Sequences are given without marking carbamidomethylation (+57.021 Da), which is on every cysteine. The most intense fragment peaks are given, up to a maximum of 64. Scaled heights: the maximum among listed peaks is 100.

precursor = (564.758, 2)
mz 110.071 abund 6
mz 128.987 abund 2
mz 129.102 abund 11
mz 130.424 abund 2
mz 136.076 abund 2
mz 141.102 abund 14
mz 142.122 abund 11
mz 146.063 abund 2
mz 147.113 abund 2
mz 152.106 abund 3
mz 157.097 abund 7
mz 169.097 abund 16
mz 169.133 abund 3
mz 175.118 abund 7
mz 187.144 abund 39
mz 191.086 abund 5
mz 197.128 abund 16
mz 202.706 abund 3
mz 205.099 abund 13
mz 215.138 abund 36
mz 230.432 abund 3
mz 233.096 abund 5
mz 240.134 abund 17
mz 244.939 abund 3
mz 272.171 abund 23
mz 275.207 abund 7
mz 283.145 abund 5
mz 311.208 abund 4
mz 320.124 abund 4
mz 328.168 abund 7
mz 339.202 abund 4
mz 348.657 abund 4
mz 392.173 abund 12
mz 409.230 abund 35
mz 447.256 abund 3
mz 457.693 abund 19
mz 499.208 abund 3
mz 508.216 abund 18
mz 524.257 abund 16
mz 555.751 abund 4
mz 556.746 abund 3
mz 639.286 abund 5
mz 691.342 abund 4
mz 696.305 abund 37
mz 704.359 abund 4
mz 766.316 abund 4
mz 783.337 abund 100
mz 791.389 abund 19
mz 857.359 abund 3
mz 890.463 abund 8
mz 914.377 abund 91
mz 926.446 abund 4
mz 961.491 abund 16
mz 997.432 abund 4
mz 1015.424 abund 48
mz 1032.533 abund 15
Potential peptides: {"ITMSGDDHPR": "confident, 99%"}
Mods: none; Chemical formula: C45H73N15O17S; Bond coverage: 9 of 9; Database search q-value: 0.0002; Organism: Homo sapiens; Neutral mass: 1127.501 Da; Termini: one end was not made by the enzyme; Order not fixed by the main ion series: none
Peak identities:
mz 110.071 abund 6 = imm(H)
mz 128.987 abund 2 = none
mz 129.102 abund 11 = none
mz 130.424 abund 2 = none
mz 136.076 abund 2 = none
mz 141.102 abund 14 = none
mz 142.122 abund 11 = none
mz 146.063 abund 2 = none
mz 147.113 abund 2 = none
mz 152.106 abund 3 = none
mz 157.097 abund 7 = none
mz 169.097 abund 16 = none
mz 169.133 abund 3 = none
mz 175.118 abund 7 = y1
mz 187.144 abund 39 = a2
mz 191.086 abund 5 = none
mz 197.128 abund 16 = b2-H2O
mz 202.706 abund 3 = none
mz 205.099 abund 13 = internal TM-CO
mz 215.138 abund 36 = b2
mz 230.432 abund 3 = none
mz 233.096 abund 5 = internal TM
mz 240.134 abund 17 = none
mz 244.939 abund 3 = none
mz 272.171 abund 23 = y2
mz 275.207 abund 7 = none
mz 283.145 abund 5 = none
mz 311.208 abund 4 = none
mz 320.124 abund 4 = internal TMS
mz 328.168 abund 7 = b3-H2O
mz 339.202 abund 4 = none
mz 348.657 abund 4 = y6^2
mz 392.173 abund 12 = y7^2
mz 409.230 abund 35 = y3
mz 447.256 abund 3 = none
mz 457.693 abund 19 = y8^2
mz 499.208 abund 3 = y9-H2O^2
mz 508.216 abund 18 = y9^2
mz 524.257 abund 16 = y4
mz 555.751 abund 4 = precursor-H2O^2
mz 556.746 abund 3 = none
mz 639.286 abund 5 = y5
mz 691.342 abund 4 = none
mz 696.305 abund 37 = y6
mz 704.359 abund 4 = none
mz 766.316 abund 4 = y7-NH3
mz 783.337 abund 100 = y7
mz 791.389 abund 19 = none
mz 857.359 abund 3 = none
mz 890.463 abund 8 = none
mz 914.377 abund 91 = y8
mz 926.446 abund 4 = none
mz 961.491 abund 16 = none
mz 997.432 abund 4 = none
mz 1015.424 abund 48 = y9
mz 1032.533 abund 15 = none

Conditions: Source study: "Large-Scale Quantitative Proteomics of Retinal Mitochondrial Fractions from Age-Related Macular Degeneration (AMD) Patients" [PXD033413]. The specimen is from Homo sapiens. Sample conditions: material: retinal pigment epithelium, organelle-enriched fraction; clinical group: early AMD (Minnesota Grading System stage 2). Enzyme used for proteolysis: trypsin. Which instrument? Orbitrap Fusion Lumos.